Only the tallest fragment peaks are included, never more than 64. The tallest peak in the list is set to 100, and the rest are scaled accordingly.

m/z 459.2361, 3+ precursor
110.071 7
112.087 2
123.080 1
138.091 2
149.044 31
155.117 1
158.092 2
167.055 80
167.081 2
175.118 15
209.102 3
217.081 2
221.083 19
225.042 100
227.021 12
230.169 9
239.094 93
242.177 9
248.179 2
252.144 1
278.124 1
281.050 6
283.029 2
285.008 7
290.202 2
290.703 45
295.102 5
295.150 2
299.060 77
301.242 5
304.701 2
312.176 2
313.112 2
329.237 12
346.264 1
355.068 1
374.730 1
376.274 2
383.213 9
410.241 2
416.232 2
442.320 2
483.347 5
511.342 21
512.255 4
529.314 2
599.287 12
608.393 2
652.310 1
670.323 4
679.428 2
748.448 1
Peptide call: [TMT6plex]-VLS[Phospho]PASEAHR
P(correct): 0.99
Chemical formula: C53[13C]4H96N16[15N]O20P
Intensity explained: 18%
Backbone bonds with an ion: 8 of 9
Protein match: C-type lectin domain-containing protein (CHLRE_06g309951v5, A0A2K3DRP3)
Measured neutral mass: 1374.686 Da
Order not fixed by the main ion series: S3-P4
Fragment annotation:
110.071 7 imm(H)
112.087 2 imm(R-NH3)
123.080 1 unassigned
138.091 2 unassigned
149.044 31 unassigned
155.117 1 unassigned
158.092 2 y1-NH3
167.055 80 unassigned
167.081 2 unassigned
175.118 15 y1
209.102 3 unassigned
217.081 2 unassigned
221.083 19 unassigned
225.042 100 unassigned
227.021 12 unassigned
230.169 9 intact tag
239.094 93 unassigned
242.177 9 unassigned
248.179 2 unassigned
252.144 1 unassigned
278.124 1 unassigned
281.050 6 unassigned
283.029 2 unassigned
285.008 7 unassigned
290.202 2 unassigned
290.703 45 unassigned
295.102 5 unassigned
295.150 2 y2-NH3
299.060 77 unassigned
301.242 5 a1
304.701 2 unassigned
312.176 2 y2
313.112 2 unassigned
329.237 12 b1
346.264 1 unassigned
355.068 1 unassigned
374.730 1 unassigned
376.274 2 unassigned
383.213 9 y3
410.241 2 unassigned
416.232 2 unassigned
442.320 2 b2
483.347 5 unassigned
511.342 21 b3-H3PO4
512.255 4 y4
529.314 2 unassigned
599.287 12 y5
608.393 2 b4-H3PO4
652.310 1 y6-H2O
670.323 4 y6
679.428 2 b5-H3PO4
748.448 1 unassigned

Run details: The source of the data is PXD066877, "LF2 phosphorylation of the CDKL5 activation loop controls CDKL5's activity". Sample from Chlamydomonas reinhardtii. Sample conditions: method: TMT 6-plex, Q Exactive Plus. Digestion protease: trypsin. Ions fragmented via HCD.